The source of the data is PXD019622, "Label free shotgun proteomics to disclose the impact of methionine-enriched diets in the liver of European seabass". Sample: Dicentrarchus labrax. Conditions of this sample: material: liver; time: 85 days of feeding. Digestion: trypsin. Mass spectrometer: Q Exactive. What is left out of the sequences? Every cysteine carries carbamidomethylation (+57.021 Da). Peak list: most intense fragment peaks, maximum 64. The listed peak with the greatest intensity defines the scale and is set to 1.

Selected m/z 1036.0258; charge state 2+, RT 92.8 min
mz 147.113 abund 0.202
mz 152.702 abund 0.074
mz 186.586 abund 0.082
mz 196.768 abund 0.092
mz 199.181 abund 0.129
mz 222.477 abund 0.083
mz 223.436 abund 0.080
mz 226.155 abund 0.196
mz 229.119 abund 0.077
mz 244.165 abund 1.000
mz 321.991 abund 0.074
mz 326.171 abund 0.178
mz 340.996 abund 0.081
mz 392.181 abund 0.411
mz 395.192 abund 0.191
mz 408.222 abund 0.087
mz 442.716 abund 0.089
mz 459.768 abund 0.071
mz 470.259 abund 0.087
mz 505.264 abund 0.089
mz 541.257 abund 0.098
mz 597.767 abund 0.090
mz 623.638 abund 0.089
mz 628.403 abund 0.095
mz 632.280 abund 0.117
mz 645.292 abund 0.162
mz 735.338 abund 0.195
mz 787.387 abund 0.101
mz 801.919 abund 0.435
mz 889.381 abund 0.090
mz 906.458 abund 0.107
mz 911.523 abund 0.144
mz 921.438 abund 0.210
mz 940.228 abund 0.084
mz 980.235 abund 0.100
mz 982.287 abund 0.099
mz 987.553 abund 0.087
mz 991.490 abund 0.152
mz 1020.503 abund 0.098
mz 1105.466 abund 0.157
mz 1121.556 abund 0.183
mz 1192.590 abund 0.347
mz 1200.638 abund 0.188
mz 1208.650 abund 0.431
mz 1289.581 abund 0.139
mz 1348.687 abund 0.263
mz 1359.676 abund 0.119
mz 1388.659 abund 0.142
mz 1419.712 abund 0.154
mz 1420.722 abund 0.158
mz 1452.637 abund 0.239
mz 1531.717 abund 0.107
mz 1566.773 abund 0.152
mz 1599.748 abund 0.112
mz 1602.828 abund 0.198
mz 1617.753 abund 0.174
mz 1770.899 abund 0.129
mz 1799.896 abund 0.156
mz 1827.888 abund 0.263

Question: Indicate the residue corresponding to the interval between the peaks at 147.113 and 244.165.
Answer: They sit 97.052 apart, and that matches proline (P) (residue mass 97.053).

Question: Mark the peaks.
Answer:
y1+: 147.113
y2+: 244.165
y4+: 541.257
y6+: 735.338
y8+: 921.438
y9+: 1020.503
y10+: 1121.556
y11+: 1192.590
y13+: 1348.687
y14+: 1419.712
y15+: 1566.773
b3+: 392.181
b4+: 505.264
b17+: 1827.888
y2-H2O+: 226.155
a17+: 1799.896
y14+ iso1: 1420.722

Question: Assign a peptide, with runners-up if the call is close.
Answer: YLDLFAGVATVSVGHCHPK (confidence 99%)

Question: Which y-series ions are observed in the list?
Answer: y1, y2, y4, y6, y8, y9, y10, y11, y13, y14 and y15.

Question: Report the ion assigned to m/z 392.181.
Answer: m/z 392.181 is b3+: the first 3 residues (YLD), charge 1+.

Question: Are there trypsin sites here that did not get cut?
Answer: No missed cleavages.